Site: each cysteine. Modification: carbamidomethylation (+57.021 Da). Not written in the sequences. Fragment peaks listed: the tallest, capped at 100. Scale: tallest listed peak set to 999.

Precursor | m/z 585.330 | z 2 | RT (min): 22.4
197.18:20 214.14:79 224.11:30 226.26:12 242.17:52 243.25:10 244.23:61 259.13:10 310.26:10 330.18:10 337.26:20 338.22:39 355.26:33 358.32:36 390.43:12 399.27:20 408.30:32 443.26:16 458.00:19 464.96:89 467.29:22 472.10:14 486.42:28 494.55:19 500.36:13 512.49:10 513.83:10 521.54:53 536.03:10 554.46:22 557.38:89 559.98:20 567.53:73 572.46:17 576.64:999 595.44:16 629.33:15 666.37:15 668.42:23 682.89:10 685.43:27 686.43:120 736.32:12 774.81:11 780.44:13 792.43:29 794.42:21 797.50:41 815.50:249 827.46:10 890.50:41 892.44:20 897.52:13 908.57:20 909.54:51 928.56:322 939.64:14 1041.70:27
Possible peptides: {"QLIEEAKNPK": "99%"}
Calculated mass: 1168.6452 Da
Backbone bonds with an ion: 8 of 9
Fragment assignments: 214.14 = a2, 224.11 = b2-H2O, 242.17 = b2, 244.23 = y2, 337.26 = b3-H2O, 338.22 = b3-NH3, 355.26 = b3, 358.32 = y3, 399.27 = y7-H2O++, 408.30 = y7++, 464.96 = y8++, 467.29 = b4-NH3, 486.42 = y4, 521.54 = y9++, 557.38 = y5, 576.64 = p-H2O++, 668.42 = y6-H2O, 686.43 = y6, 794.42 = b7-H2O, 797.50 = y7-H2O, 815.50 = y7, 908.57 = b8-H2O, 909.54 = b8-NH3, 928.56 = y8, 1041.70 = y9

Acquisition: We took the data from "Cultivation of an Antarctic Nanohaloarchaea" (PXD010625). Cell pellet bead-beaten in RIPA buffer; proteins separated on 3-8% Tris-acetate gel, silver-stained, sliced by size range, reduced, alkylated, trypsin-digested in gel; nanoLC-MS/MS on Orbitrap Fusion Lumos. Conditions of this sample: run type: fraction series; organism: Candidatus Nanohaloarchaeum antarcticus with Halorubrum lacusprofundi (enrichment co-culture); material: cells (whole cell protein extract); extract: SDS-PAGE gel slice, in-gel trypsin digest; fraction: gel slice 175-315 kDa. Protein digestion was performed with trypsin. The mass spectrometer was Orbitrap Fusion Lumos. Fragment masses are of low resolution, good to about 0.5 m/z.